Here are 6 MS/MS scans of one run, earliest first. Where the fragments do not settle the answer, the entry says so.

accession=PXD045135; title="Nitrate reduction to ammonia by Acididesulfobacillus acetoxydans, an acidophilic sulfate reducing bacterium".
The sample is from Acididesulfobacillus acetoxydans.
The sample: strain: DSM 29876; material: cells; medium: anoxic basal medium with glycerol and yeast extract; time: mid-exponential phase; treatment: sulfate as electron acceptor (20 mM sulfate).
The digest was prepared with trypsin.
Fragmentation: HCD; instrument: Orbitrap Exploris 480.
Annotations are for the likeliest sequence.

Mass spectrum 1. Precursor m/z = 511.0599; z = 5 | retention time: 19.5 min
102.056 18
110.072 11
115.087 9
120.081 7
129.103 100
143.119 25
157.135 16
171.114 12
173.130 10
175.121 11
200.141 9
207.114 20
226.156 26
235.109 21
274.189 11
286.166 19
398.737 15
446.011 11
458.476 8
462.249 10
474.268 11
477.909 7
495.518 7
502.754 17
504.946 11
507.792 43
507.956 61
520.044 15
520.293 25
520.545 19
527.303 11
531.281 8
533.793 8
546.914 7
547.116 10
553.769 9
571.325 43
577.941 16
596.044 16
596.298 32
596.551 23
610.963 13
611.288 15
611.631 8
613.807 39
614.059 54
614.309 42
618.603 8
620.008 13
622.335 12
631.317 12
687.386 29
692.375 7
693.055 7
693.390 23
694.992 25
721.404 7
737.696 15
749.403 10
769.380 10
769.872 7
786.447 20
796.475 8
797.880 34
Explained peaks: 175.121: y_1, 462.249: y_3, 631.317: y_10^2+, 769.380: y_12^2+, 797.880: y_13^2+, 577.941: y_14^3+, 610.963: y_15^3+, 694.992: y_17^3+, 737.696: y_18^3+, 171.114: b_2, 721.404: b_7, 226.156: b_5-H2O^2+, 143.119: a_2, 102.056: immonium E, 110.072: immonium H, 120.081: immonium F
Proposed sequence: VAAVKHDVHGFEMDRPGKDTWR
Probability: 90%
Modifications: none

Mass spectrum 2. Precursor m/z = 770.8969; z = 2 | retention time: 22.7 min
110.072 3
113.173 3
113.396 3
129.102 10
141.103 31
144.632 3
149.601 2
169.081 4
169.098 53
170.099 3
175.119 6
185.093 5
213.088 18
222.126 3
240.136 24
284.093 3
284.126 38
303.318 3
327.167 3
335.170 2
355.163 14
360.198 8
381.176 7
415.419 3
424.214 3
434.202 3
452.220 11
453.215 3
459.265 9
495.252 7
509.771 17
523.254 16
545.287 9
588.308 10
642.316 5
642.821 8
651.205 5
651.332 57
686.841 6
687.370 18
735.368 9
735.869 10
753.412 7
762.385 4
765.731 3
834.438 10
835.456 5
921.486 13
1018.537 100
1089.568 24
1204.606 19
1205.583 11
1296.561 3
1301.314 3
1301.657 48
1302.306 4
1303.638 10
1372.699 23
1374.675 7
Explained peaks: 175.119: y_1, 360.198: y_3, 459.265: y_4, 588.308: y_5, 687.370: y_6, 834.438: y_7, 921.486: y_8, 1018.537: y_9, 509.771: y_9^2+, 1089.568: y_10, 545.287: y_10^2+, 1204.606: y_11, 1301.657: y_12, 651.332: y_12^2+, 1372.699: y_13, 686.841: y_13^2+, 735.368: y_14^2+, 169.098: b_2, 240.136: b_3, 452.220: b_5, 523.254: b_6, 642.316: y_12-H2O^2+, 642.821: y_12-NH3^2+, 222.126: b_3-H2O, 434.202: b_5-H2O, 141.103: a_2, 762.385: precursor-NH3^2+, 185.093: internal-PS, 213.088: internal-PD, 284.126: internal-APD, 355.163: internal-APDA, 381.176: internal-PAPD, 170.099: b_2 13C, 735.869: y_14^2+ 13C
Proposed sequence: APAPDAPSFVEVGQR
Probability: 99%
Modifications: none

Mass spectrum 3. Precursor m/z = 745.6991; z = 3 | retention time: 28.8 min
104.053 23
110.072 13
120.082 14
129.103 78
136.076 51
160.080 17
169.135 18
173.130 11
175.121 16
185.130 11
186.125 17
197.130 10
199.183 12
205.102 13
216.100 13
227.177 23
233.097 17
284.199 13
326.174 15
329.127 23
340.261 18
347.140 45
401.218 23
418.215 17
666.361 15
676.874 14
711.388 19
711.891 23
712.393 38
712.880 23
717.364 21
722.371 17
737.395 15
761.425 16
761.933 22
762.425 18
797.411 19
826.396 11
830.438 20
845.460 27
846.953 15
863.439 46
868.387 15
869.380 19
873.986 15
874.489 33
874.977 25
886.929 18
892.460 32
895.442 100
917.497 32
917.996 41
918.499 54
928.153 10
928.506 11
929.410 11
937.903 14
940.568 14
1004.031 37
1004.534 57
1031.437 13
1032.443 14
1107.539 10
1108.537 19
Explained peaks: 717.364: y_6, 830.438: y_7, 895.442: y_15^2+, 233.097: b_2, 347.140: b_3, 1031.437: b_9, 129.103: y_1-H2O, 863.439: y_15-CH4SO^2+, 886.929: y_15-NH3^2+, 329.127: b_3-H2O, 205.102: a_2, 104.053: immonium M, 1032.443: b_9 13C
Proposed sequence: MTNVPVEMEM[Oxidation]NLLGNDRQK
Probability: 60%
Alternative assignments: MTNVPVEM[Oxidation]EMNLLGNDRQK - 30%
These differ only in where the modification sits.

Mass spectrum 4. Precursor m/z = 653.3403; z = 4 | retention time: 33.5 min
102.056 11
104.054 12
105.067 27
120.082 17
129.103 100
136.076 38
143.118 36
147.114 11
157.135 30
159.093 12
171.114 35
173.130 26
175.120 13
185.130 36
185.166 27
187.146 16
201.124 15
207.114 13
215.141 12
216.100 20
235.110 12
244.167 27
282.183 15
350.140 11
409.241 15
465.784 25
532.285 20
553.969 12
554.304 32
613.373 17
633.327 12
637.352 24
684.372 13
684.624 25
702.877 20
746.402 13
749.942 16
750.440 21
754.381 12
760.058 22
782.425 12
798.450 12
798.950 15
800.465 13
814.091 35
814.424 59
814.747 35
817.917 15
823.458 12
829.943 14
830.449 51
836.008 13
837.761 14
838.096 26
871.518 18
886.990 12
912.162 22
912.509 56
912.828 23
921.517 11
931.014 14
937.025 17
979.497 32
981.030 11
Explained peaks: 147.114: y_1, 244.167: y_2, 613.373: y_6, 937.025: y_16^2+, 814.091: y_21^3+, 837.761: y_22^3+, 171.114: b_2, 129.103: y_1-H2O, 143.118: a_2, 104.054: immonium M, 136.076: immonium Y, 159.093: immonium W, 814.424: y_21^3+ 13C, 838.096: y_22^3+ 13C
Proposed sequence: VAYADMSNHSRQPLQWLLANAPK
Probability: 90%
Modifications: none

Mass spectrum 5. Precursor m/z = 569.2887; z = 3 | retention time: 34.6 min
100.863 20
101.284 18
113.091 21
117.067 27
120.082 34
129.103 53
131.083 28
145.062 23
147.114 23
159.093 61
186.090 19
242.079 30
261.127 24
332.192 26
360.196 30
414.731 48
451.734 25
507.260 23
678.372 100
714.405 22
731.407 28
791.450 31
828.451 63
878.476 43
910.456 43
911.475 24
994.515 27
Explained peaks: 147.114: y_1, 731.407: y_6, 828.451: y_7, 414.731: y_7^2+, 186.090: b_2, 129.103: y_1-H2O, 360.196: internal-PYV, 120.082: immonium F, 159.093: immonium W
Proposed sequence: ANPYVFWPQDEIVK
Probability: 90%
Modifications: none

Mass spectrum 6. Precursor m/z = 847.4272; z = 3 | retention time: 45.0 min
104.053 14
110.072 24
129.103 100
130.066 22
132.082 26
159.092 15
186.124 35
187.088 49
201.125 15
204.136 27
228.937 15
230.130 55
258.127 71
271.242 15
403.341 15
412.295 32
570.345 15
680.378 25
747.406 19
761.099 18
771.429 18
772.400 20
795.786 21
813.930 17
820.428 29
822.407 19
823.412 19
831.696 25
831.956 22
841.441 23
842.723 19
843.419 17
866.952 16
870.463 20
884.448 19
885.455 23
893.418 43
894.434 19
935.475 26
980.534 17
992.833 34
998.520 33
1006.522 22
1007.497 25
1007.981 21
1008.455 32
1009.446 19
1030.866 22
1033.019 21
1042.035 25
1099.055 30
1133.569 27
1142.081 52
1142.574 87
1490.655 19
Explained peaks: 204.136: y_2, 822.407: y_7, 935.475: y_8, 1006.522: y_9, 820.428: y_14^2+, 884.448: y_15^2+, 1142.081: y_20^2+, 258.127: b_2, 129.103: y_1-H2O, 186.124: y_2-H2O, 747.406: y_13-H2O^2+, 1033.019: y_18-NH3^2+, 1133.569: y_20-NH3^2+, 230.130: a_2, 159.092: immonium W, 823.412: y_7 13C, 1142.574: y_20^2+ 13C
Proposed sequence: AWSNSNLQQEFTKAIENFDIGK
Probability: 90%
Modifications: none